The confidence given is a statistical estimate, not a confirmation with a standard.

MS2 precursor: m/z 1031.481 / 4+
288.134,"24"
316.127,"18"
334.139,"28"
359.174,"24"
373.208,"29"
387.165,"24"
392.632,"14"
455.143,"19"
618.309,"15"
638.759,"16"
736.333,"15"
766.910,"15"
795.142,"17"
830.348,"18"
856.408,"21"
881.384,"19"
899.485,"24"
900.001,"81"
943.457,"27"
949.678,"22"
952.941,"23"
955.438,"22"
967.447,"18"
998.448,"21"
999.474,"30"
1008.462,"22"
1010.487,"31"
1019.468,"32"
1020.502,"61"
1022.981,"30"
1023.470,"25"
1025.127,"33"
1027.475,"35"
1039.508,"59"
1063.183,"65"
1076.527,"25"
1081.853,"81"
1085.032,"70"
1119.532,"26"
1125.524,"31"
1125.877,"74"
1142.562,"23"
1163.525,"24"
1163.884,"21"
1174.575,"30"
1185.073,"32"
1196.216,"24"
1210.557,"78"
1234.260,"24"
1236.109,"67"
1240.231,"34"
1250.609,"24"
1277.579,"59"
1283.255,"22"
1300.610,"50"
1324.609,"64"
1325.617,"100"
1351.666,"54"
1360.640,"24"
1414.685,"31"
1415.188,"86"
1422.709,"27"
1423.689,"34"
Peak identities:
m/z 373.208: y3 +EPK
m/z 1020.502: y9
m/z 1250.609: y11 +TE
m/z 1351.666: y12 +T
m/z 1422.709: y13 +A
m/z 1085.032: y20^2
m/z 1185.073: y22^2 +SL
m/z 1414.685: y26^2
m/z 943.457: y26^3
m/z 1081.853: y31^3
m/z 1125.524: y32^3 +M
m/z 334.139: b3 +EFG
m/z 955.438: y17-NH3^2
m/z 1076.527: y20-NH3^2
m/z 316.127: b3-H2O
m/z 387.165: b4-H2O
m/z 1415.188: y26^2 M+1
Rank 1: EFGANDNMGASSITQETSLGGKEEFVATTESTTETKEPK with an M+1 precursor
Estimated confidence: fairly confident, 85%
PTMs: none
Share of listed intensity explained: 30%
Cleavages seen: 11 of 38
Neutral mass: 4121.895 Da (M+1 peak)
Stretches of unproven order: E1-G3, A4-N7, G9-I13, T14-T17, S18-L19, G20-V26, T29-E30, S31-K36, E37-K39

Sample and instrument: The sample was taken from Homo sapiens. Conditions of this sample: material: colon mucosal biopsy (sigmoid colon); clinical group: healthy; treatment: snap frozen; time: 0 min before stabilization; method: label-free nanoLC-MS/MS, Q Exactive Plus, positive HCD. The proteins had been digested by trypsin. The data were collected using HCD fragmentation.